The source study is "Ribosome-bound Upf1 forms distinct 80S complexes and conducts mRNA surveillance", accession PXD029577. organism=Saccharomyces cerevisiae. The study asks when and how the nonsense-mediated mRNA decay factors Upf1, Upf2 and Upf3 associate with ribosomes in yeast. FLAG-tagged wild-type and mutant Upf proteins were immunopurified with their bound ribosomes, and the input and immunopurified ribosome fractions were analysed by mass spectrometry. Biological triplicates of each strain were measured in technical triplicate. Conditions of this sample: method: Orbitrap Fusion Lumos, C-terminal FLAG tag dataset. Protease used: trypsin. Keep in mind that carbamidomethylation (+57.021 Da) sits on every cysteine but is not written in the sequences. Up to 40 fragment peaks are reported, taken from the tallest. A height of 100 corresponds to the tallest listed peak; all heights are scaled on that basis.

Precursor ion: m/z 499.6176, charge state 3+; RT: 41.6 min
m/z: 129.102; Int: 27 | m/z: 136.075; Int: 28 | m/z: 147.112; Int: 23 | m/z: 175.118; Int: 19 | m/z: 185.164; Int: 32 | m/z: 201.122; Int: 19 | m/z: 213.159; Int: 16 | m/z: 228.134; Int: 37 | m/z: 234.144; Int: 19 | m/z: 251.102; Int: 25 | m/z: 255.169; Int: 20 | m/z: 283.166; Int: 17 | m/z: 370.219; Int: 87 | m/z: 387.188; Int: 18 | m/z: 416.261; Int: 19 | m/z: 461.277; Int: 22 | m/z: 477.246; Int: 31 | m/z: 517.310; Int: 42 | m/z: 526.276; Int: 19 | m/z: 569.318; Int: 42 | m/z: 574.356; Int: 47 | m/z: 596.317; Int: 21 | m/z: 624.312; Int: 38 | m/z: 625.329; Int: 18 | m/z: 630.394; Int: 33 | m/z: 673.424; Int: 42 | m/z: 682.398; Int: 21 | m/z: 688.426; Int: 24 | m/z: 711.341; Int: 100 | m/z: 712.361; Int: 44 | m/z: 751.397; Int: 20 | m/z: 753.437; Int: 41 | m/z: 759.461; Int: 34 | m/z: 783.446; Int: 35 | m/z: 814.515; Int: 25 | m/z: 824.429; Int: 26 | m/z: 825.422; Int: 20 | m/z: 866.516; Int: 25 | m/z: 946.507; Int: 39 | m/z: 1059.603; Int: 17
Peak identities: y1 +K (147.112) | y2 +S (234.144) | y4 +NL (461.277) | y5 +L (574.356) | y6 +V (673.424) | b3 +RVN (370.219) | b5 +PE (596.317) | b6 +D (711.341) | b7 +I (824.429) | y1-H2O (129.102)
Putative IDs:
  RVNPEDIVLNLSK, 99%
Mods: none; Calculated monoisotopic mass: 1495.8358 Da; Precursor mass error: -3.2 ppm; Matched intensity: 33%; Bonds covered: 8 of 12; Protein: DNA topoisomerase 1 (TOP1, P04786); Protein positions: 308-320; Neutral mass: 1495.831 Da; Stretches of unproven order: R1-N3, P4-E5, N10-L11